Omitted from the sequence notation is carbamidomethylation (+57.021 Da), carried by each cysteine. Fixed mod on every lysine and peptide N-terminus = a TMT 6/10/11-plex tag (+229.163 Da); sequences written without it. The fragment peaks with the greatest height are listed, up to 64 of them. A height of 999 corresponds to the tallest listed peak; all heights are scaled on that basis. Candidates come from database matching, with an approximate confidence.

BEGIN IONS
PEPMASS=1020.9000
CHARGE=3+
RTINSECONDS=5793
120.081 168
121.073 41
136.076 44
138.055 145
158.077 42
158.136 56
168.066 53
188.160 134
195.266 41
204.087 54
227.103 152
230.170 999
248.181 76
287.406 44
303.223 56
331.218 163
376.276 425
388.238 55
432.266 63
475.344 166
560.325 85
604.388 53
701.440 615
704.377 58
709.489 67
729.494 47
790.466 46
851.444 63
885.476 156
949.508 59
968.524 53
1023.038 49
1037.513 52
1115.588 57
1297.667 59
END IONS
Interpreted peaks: y1 +K 376.276; y2 +V 475.344; y3 +E 604.388; y4 +P 701.440; b1 +T 331.218; b2 +T 432.266; b3 +Q 560.325; b5 +SG 704.377; b6 +F 851.444; b8 +EG 1037.513; b10 +FL 1297.667; b12++ +KD 885.476; b13++ +Q 949.508; b14++ +F 1023.038; a1 303.223; int(PE) 227.103; immonium F 120.081; intact tag 230.170
Interpretation: TTQSGFEGFLKDQFTTLPEVK (almost certain)
Modifications: only the fixed ones; Calculated mass: 3059.6788 Da; Backbone bonds with an ion: 14 of 20; Measured neutral mass: 3059.678 Da; Residues whose order the peaks leave open: S4-G5, E7-G8, F9-L10, K11-D12, T15-L17

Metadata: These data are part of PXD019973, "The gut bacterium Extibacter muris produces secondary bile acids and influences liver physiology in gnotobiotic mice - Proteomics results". The sample was taken from Mus musculus. Sample conditions: material: liver. Digestion enzyme: trypsin. For these measurements the instrument was Q Exactive HF.